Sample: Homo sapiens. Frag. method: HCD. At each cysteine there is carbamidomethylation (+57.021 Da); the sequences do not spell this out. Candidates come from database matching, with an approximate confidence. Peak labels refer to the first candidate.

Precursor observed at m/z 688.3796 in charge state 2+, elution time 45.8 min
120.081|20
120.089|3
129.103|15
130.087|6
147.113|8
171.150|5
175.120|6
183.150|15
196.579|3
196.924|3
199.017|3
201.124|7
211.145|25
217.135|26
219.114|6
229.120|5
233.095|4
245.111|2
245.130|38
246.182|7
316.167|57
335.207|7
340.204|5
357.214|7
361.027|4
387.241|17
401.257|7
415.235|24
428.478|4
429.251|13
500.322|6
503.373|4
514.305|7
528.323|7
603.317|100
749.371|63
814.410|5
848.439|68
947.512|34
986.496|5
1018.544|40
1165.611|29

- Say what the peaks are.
  y1 +K = 147.11, y2 +V = 246.18, y7 = 749.37, y8 +V = 848.44, y9 +V = 947.51, y10 +A = 1018.54, y11 +F = 1165.61, b2 +LP = 211.15, b4 +FA = 429.25, b5 +V = 528.32, y1-H2O = 129.10, y1-NH3 = 130.09, y3-H2O = 357.21, b3-H2O = 340.20, a2 = 183.15, a4 = 401.26, a5 = 500.32, int. EV-CO = 201.12, int. PF-CO = 217.14, int. FA = 219.11, int. EV = 229.12, int. PF = 245.13, int. PFA = 316.17, int. PFAV = 415.24, int. PFAVV = 514.31, immonium F = 120.08

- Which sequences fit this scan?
  LPFAVVGSTEEVK (confident, 99%)

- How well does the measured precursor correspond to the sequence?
  Compared with the calculated m/z (688.3770), the error amounts to +3.8 ppm.

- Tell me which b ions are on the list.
  b2, b4 and b5.